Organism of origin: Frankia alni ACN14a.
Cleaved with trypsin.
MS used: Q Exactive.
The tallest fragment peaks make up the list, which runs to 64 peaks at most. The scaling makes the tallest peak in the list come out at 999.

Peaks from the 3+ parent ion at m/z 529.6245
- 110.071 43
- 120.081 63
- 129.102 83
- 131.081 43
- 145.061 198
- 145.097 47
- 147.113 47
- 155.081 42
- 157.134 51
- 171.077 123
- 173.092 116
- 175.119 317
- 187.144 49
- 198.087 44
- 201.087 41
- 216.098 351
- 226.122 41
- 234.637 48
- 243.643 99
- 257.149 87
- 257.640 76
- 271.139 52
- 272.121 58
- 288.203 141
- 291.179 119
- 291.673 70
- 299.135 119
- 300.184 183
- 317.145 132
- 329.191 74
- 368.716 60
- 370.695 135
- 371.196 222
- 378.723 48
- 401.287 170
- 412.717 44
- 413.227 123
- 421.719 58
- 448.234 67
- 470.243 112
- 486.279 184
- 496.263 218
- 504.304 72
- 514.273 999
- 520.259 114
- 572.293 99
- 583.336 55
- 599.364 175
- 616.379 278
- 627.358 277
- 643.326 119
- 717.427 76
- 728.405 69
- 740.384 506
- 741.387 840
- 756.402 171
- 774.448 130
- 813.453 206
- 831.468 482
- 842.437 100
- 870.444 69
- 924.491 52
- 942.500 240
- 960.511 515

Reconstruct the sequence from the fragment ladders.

With m/z 529.6245 and charge 3+, the precursor has a neutral mass of 1585.852 Da.

Beginning at water plus a proton (19.018), read the y ions from the C-terminus:
y1 175.119: +156.101 = R
y2 288.203: +113.084 = L/I
y3 401.287: +113.084 = L/I
y5 616.379: +215.092 = possibly N + T, or Q + S (order not shown)
y6 717.427: +101.048 = T
y7 774.448: +57.021 = G
y8 831.468: +57.020 = G
y9 960.511: +129.043 = E
How far from the last y ion to MH+? 626.35 = residues left unassigned

The b series is read from the N-terminus and starts from a proton (1.007):
b(n) 413.227: +412.220 = residues left unassigned
b(n) 514.273: +101.046 = T
b(n) 627.358: +113.085 = L/I
b(n) 756.402: +129.044 = E
b(n) 870.444: +114.042 = a gap consistent with N, or G + G

Combined: [gap 412.220]TLEGGT[gap 215.092]LLR. These steps give only the mass of each gap. I and L are not distinguished.

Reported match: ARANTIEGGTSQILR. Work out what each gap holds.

412.220 = ARAN (calculated 412.218)
215.092 = SQ (calculated 215.091)
Calculated mass 1585.854 Da; observed 1585.852 Da.

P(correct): 99%
Assigned peaks: 175.12 [y1] | 288.20 [y2] | 401.29 [y3] | 616.38 [y5] | 717.43 [y6] | 774.45 [y7] | 831.47 [y8] | 960.51 [y9] | 413.23 [b4] | 514.27 [b5] | 257.64 [b5(2+)] | 627.36 [b6] | 756.40 [b7] | 870.44 [b9] | 378.72 [y7-H2O(2+)] | 813.45 [y8-H2O] | 942.50 [y9-H2O] | 496.26 [b5-H2O] | 486.28 [a5] | 599.36 [a6] | 728.41 [a7]
Probable co-eluting peptide: SGATPAGWGPR, charge 2, m/z 528.76; its peaks: 145.06 [b2] | 216.10 [b3] | 317.15 [b4] | 329.19 [y3] | 572.29 [y5] | 740.38 [y7]